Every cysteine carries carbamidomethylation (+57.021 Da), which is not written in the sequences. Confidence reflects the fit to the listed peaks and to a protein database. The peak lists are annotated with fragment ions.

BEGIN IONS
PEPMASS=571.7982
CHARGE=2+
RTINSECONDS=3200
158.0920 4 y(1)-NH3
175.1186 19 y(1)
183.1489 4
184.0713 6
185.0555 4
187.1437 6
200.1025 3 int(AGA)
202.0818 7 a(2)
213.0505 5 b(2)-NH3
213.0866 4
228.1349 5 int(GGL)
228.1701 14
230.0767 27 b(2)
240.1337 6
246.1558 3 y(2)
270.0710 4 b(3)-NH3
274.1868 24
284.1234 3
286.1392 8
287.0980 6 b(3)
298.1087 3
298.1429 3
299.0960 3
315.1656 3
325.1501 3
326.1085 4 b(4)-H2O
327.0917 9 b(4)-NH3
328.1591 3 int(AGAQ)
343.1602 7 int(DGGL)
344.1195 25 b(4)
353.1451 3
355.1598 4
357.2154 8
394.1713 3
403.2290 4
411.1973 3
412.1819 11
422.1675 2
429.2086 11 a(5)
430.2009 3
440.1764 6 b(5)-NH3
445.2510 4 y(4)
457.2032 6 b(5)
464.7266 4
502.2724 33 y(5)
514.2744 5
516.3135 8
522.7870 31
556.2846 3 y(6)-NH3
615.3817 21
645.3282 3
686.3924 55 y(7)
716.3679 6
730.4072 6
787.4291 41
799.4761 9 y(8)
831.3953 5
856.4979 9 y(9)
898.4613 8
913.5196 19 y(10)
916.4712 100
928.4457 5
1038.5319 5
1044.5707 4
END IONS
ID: NDGGLIAGAQAR (firm, 99%)
Molecular formula: C46H79N17O17 | Monoisotopic mass: 1141.5840 Da | Share of listed intensity explained: 43% | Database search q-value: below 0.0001 | Protein's organism: Ruegeria pomeroyi | Measured neutral mass: 1141.582 Da | Residues the ladder does not order: N1-D2, I6-A7, A9-Q10
Likely interfering peptide: VKEGDVIEVR/2 at m/z 572.32, with b(2) 228.1701, y(2) 274.1868, b(3) 357.2154, y(3) 403.2290, y(4) 516.3135, y(5) 615.3817, y(6) 730.4072, y(7) 787.4291, y(8) 916.4712, y(9) 1044.5707

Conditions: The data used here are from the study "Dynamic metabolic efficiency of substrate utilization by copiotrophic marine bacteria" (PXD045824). Species listed for the study: Alteromonas macleodii and Ruegeria pomeroyi DSS-3. Sample conditions: strain: DSS-3; material: cells; medium: acetate. The enzyme used for digestion was trypsin. Instrument used: Orbitrap Fusion.